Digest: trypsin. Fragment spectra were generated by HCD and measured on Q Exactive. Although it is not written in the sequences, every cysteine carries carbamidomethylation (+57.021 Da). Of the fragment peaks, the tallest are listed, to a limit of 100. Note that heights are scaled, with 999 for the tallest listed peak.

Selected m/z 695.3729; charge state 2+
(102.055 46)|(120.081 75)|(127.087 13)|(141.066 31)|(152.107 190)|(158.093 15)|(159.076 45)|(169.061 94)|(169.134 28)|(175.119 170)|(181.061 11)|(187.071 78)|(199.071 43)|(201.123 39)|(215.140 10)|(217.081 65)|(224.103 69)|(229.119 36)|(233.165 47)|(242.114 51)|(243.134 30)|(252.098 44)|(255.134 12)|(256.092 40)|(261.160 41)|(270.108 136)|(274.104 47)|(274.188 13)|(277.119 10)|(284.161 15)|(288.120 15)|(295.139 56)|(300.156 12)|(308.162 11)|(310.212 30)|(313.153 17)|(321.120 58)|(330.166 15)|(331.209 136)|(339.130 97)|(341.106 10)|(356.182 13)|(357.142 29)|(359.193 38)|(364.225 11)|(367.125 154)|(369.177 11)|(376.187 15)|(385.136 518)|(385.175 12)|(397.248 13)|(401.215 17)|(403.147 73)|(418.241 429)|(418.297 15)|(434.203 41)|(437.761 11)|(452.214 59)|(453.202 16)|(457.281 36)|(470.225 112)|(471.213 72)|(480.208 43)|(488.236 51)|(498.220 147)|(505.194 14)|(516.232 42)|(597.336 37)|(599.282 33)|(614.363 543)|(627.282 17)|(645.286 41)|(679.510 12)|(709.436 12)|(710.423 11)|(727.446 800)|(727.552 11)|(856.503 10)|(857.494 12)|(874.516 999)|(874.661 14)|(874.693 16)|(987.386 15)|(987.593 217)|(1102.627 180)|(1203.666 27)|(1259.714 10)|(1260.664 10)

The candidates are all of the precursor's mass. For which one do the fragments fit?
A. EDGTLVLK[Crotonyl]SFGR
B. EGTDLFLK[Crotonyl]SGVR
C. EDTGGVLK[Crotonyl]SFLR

B, namely EGTDLFLK[Crotonyl]SGVR. b and y ions with a match: 6 for A, 16 for B and 3 for C.

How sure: very high
Ions assigned:
| m/z | ion |
|---|---|
| 102.055 | a1 |
| 120.081 | immonium F |
| 158.093 | y1-NH3 |
| 159.076 | a2 |
| 169.061 | b2-H2O |
| 175.119 | y1 |
| 187.071 | b2 |
| 199.071 | internal-TD-H2O |
| 201.123 | internal-DL-CO |
| 217.081 | internal-TD |
| 229.119 | internal-DL |
| 233.165 | internal-LF-CO |
| 256.092 | internal-GTD-H2O |
| 261.160 | internal-LF |
| 270.108 | b3-H2O |
| 274.104 | internal-GTD |
| 274.188 | y2 |
| 284.161 | internal-K[Crotonyl]S |
| 288.120 | b3 |
| 310.212 | internal-LK[Crotonyl] |
| 330.166 | internal-TDL |
| 331.209 | y3 |
| 364.225 | y6(2+) |
| 376.187 | internal-DLF |
| 385.136 | b4-H2O |
| 397.248 | internal-LK[Crotonyl]S |
| 401.215 | y4-NH3 |
| 403.147 | b4 |
| 418.241 | y4 |
| 437.761 | y7(2+) |
| 457.281 | internal-FLK[Crotonyl] |
| 488.236 | a5 |
| 498.220 | b5-H2O |
| 516.232 | b5 |
| 597.336 | y5-NH3 |
| 614.363 | y5 |
| 645.286 | b6-H2O |
| 709.436 | y6-H2O |
| 710.423 | y6-NH3 |
| 727.446 | y6 |
| 856.503 | y7-H2O |
| 857.494 | y7-NH3 |
| 874.516 | y7 |
| 987.593 | y8 |
| 1102.627 | y9 |
| 1203.666 | y10 |